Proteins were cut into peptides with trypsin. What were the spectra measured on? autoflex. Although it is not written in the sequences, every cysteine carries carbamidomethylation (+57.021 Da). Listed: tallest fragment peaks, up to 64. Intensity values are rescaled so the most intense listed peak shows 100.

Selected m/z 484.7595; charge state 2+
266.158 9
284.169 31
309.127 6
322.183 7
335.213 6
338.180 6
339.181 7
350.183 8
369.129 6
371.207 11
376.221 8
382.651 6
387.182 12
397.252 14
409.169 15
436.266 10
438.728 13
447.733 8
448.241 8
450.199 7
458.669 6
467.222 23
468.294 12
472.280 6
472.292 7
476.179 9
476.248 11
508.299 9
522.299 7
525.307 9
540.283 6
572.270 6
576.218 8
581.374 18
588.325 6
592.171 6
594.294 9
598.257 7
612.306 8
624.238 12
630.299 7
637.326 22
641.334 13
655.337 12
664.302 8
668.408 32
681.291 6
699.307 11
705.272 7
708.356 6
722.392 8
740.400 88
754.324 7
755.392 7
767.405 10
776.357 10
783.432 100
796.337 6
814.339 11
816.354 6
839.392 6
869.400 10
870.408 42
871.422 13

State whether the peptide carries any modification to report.
No, none to report.

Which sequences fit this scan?
DISQQIHK
Estimated confidence: fairly confident, 95%

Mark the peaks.
266.158 (y2-H2O+); 284.169 (y2+); 397.252 (y3+); 476.248 (parent-NH3++); 525.307 (y4+); 722.392 (y6-H2O+); 740.400 (y6+)

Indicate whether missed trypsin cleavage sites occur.
Missed cleavages: none.